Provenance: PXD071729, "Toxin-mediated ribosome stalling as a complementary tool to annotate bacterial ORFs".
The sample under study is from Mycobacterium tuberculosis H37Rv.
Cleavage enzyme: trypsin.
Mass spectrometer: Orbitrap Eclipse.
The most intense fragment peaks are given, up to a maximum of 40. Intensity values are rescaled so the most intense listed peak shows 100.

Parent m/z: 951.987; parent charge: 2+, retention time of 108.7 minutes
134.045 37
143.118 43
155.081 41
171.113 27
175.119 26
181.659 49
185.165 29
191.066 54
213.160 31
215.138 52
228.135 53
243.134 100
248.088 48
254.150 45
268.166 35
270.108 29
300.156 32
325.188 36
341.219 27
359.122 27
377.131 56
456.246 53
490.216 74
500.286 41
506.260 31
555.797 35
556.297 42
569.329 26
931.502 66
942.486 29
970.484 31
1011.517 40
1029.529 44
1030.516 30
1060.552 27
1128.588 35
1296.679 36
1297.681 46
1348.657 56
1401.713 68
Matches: {"AVGIDLGTTNSVVSVLEGGD": "99%"}
Elemental formula: C80H135N21O32
Theoretical neutral mass: 1901.9582 Da
Intensity explained: 59%
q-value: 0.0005
Protein: Chaperone protein DnaK (dnaK, P9WMJ9)
Position in protein: 4-23
Taxon: Mycobacterium tuberculosis
Measured neutral mass: 1901.959 Da
Stretches of unproven order: A1-V2, G7-N10, V13-V15
Explained peaks:
134.045 37 y1
143.118 43 a2
155.081 41 ?
171.113 27 b2
175.119 26 ?
181.659 49 ?
185.165 29 internal VL-CO
191.066 54 y2
213.160 31 internal VL
215.138 52 internal LE-CO
228.135 53 b3
243.134 100 internal LE
248.088 48 y3
254.150 45 ?
268.166 35 ?
270.108 29 ?
300.156 32 internal LEG
325.188 36 ?
341.219 27 b4
359.122 27 y4-H2O
377.131 56 y4
456.246 53 b5
490.216 74 y5
500.286 41 ?
506.260 31 ?
555.797 35 ?
556.297 42 ?
569.329 26 b6
931.502 66 ?
942.486 29 b10
970.484 31 ?
1011.517 40 b11-H2O
1029.529 44 b11
1030.516 30 ?
1060.552 27 ?
1128.588 35 b12
1296.679 36 b14-H2O
1297.681 46 b14-H2O isotope
1348.657 56 ?
1401.713 68 ?